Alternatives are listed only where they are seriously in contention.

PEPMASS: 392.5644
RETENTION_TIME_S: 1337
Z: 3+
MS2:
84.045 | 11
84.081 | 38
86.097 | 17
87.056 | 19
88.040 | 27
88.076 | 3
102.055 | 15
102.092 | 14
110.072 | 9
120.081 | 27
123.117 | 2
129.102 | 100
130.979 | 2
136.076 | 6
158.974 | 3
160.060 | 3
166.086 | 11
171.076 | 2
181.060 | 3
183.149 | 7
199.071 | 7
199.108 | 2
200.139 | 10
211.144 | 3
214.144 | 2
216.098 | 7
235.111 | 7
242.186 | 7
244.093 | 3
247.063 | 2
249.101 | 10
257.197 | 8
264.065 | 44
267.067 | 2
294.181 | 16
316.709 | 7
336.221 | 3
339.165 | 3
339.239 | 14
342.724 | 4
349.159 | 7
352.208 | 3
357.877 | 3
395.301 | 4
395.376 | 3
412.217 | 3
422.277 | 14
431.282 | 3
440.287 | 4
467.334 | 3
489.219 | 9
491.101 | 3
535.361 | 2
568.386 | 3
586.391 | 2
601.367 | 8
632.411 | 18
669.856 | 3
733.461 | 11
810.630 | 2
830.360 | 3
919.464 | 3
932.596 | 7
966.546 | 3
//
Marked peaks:
Imm-E-H2O: 84.045
Imm-K-NH3: 84.081
Imm-L/I: 86.097
a1: 87.056
Imm-E: 102.055
Imm-F: 120.081
y1: 166.086
a2: 216.098
b2: 244.093
y2: 294.181
y5^2+: 316.709
internal PLK: 339.239
y3: 422.277
y7^2+: 431.282
internal KTPL: 440.287
internal PLKK: 467.334
y4: 535.361
y5: 632.411
y6: 733.461
y8: 932.596
Sequences that fit:
1. NEAKTPLKKF [firm]
Modifications: none | Chemical formula: C54H90N14O15 | Mass error: +0.3 ppm | Intensity explained: 41% | Bonds covered: 8 of 9 | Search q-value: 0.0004 | Species: Homo sapiens | Observed mass: 1174.671 Da

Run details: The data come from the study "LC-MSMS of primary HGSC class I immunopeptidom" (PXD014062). This one is from Homo sapiens. The sample: material: ovarian tumor tissue; clinical group: high-grade serous ovarian carcinoma; extract: MHC class I immunoprecipitated peptides (W6/32). Digestion enzyme: none used. Measured on Q Exactive HF.